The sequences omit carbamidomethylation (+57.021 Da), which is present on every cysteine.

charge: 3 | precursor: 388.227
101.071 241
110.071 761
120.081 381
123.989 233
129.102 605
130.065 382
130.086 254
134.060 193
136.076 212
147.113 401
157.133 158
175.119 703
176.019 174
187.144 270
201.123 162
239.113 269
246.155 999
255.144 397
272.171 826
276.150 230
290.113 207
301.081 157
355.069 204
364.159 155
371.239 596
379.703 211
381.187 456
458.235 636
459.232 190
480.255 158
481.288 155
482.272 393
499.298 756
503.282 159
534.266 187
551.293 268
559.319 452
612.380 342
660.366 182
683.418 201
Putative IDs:
1) KDHVALQVPR | almost certain, 99%
Formula: C51H87N17O14
Monoisotopic mass: 1161.6618 Da
Intensity explained: 49%
Backbone bonds with an ion: 7 of 9
Source protein: Protein chibby homolog 2 (CBY2, Q8NA61)
Species: Homo sapiens
Observed mass: 1161.659 Da
Annotated peaks: Imm-Q at 101.071 | Imm-H at 110.071 | y1 at 175.119 | y2-NH3 at 255.144 | y2 at 272.171 | b5++ at 276.150 | b3-NH3 at 364.159 | y3 at 371.239 | b3 at 381.187 | b4 at 480.255 | y4-H2O at 481.288 | y4-NH3 at 482.272 | y4 at 499.298 | b5-NH3 at 534.266 | b5 at 551.293 | y5 at 612.380 | y6 at 683.418

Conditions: Species: Homo sapiens. Sample details: material: ejaculated spermatozoa. The peptides come from proteins digested with trypsin. Fragment ions were generated by HCD.